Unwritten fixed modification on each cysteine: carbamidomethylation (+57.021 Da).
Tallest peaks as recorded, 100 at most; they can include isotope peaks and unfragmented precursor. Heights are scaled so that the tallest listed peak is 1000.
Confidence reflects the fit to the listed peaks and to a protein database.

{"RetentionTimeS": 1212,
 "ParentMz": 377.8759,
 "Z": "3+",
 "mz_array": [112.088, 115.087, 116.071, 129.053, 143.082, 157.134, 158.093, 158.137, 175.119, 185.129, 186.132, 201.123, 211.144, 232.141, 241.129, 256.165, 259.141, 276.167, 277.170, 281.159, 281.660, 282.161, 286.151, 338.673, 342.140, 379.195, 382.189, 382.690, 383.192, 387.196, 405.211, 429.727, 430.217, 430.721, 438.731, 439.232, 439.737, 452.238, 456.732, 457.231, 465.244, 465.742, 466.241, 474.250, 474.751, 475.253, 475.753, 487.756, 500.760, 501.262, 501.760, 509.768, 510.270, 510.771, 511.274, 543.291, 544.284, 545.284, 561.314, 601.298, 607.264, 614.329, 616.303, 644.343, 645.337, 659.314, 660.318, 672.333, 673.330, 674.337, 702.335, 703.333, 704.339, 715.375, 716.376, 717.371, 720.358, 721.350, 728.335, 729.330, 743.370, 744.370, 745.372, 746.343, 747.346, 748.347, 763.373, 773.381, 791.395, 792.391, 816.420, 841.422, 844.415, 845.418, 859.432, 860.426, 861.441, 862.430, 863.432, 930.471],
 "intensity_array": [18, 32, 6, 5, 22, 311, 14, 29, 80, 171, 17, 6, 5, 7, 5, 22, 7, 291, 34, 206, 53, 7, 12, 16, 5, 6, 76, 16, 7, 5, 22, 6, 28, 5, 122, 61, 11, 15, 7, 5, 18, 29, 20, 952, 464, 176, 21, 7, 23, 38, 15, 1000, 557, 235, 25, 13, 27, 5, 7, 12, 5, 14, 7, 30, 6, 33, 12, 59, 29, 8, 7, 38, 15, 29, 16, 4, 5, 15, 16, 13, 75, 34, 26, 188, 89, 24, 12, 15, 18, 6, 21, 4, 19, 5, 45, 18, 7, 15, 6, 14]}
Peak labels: 175.12 = y1; 276.17 = y2; 405.21 = y3; 561.31 = y4; 281.16 = y4²⁺; 338.67 = y5²⁺; 763.37 = y6; 382.19 = y6²⁺; 438.73 = y7²⁺; 474.25 = y8²⁺; 509.77 = y9²⁺; 185.13 = b2; 256.17 = b3; 158.09 = y1-NH3; 259.14 = y2-NH3; 387.20 = y3-H2O; 544.28 = y4-NH3; 659.31 = y5-NH3; 746.34 = y6-NH3; 859.43 = y7-NH3; 429.73 = y7-H2O²⁺; 430.22 = y7-NH3²⁺; 930.47 = y8-NH3; 465.24 = y8-H2O²⁺; 500.76 = y9-H2O²⁺; 157.13 = a2; 115.09 = internal AA-CO; 143.08 = internal AA; 201.12 = internal LS; 286.15 = internal RE; 112.09 = R-NH3 immonium; 158.14 = a2 iso1; 186.13 = b2 iso1; 277.17 = y2 iso1; 281.66 = y4²⁺ iso1; 282.16 = y4²⁺ iso2; 382.69 = y6²⁺ iso1; 383.19 = y6²⁺ iso2; 430.72 = y7-NH3²⁺ iso1; 439.23 = y7²⁺ iso1; 439.74 = y7²⁺ iso2; 474.75 = y8²⁺ iso1; 475.25 = y8²⁺ iso2; 475.75 = y8²⁺ iso3; 510.27 = y9²⁺ iso1; 510.77 = y9²⁺ iso2; 511.27 = y9²⁺ iso3; 545.28 = y4-NH3 iso1; 660.32 = y5-NH3 iso1; 747.35 = y6-NH3 iso1; 748.35 = y6-NH3 iso2
Assignment: LAALSDRETR [99%]
Modifications: none
Elemental formula: C46H82N16O17
Theoretical neutral mass: 1130.6044 Da
Intensity explained: 88%
Cleavages seen: 9 of 9
From protein: Phosphatidylinositol-3,5-bisphosphate 3-phosphatase MTMR14 (MTMR14, Q8NCE2)
Location: 591-600
Protein's organism: Homo sapiens
Precursor neutral mass: 1130.606 Da

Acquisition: The sample is from Homo sapiens. The fragmentation method was HCD.